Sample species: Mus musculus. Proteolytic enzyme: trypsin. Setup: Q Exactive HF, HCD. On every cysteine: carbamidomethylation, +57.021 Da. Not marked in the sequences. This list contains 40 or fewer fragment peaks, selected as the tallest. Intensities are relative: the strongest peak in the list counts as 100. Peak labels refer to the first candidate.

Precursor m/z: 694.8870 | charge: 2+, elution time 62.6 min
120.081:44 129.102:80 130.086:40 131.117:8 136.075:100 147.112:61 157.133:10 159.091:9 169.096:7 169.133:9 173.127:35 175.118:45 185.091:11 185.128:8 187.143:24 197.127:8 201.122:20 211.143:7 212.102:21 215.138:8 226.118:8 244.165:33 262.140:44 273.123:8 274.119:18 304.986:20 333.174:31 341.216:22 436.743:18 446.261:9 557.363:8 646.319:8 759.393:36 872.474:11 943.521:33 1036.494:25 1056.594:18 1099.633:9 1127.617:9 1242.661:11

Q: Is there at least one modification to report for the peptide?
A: No modification to report.

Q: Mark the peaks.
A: 129.102 y1-H2O, 147.112 y1, 262.140 y2, 130.086 y1-NH3, 759.393 b7, 943.521 b9, 333.174 y3, 436.743 b8²⁺, 1056.594 b10, 1242.661 b12, 872.474 b8, 446.261 y4, 1099.633 y11-H2O, 646.319 b6

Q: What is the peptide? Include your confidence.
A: RDISSSLIALADK
ID confidence: 0.99
Other candidates: -

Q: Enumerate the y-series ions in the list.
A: y1, y2, y3 and y4.

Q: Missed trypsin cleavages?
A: The peptide has 1, after R1.

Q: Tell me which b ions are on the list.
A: b6, b7, b8, b9, b10 and b12.

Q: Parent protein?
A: Metastasis-associated protein MTA1 (Mta1, Q8K4B0), residues 49 to 61.